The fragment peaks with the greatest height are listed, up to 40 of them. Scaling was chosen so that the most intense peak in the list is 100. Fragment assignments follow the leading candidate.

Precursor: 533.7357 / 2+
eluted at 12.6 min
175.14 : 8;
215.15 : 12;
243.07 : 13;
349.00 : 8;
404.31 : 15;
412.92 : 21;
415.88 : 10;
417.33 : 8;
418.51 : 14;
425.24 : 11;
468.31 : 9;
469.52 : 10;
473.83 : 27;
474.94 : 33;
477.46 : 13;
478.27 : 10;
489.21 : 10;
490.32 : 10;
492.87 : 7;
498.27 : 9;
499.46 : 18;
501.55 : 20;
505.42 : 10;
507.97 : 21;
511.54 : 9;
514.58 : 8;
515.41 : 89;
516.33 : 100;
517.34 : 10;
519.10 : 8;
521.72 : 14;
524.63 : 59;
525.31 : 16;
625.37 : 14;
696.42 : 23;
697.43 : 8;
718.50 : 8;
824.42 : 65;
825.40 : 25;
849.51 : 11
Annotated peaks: 175.14 y1+ +R; 625.37 y4+ +M(ox)EC(pam); 696.42 y5+ +A; 824.42 y7+ +GA; 412.92 y7++; 477.46 y8++ +E; 243.07 b2+ +IE; 718.50 b7+; 215.15 a2+; 524.63 precursor-H2O++; 697.43 y5+ M+1; 825.40 y7+ M+1
Sequence: IEGAAM(ox)EC(pam)R - 99%
Molecular formula: C41H71N13O16S2 | Intensity explained: 34% | Bonds covered: 6 of 8 | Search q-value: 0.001 | Measured neutral mass: 1065.457 Da | Order taken from the database: G3-A4, M6-E7

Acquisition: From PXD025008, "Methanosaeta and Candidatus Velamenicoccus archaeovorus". Recorded for this sample: run type: fraction series; organism: Methanosaeta and Candidatus Velamenicoccus archaeovorus (enrichment culture); material: cells; medium: methanogenic medium with limonene as carbon source; extract: 10 000 S pellet (10kS cells); fraction: gel slice 02. Proteolysis: trypsin. Instrument and fragmentation method: LTQ Orbitrap Velos, CID. Low-resolution MS/MS; allow 0.5 m/z on fragment masses.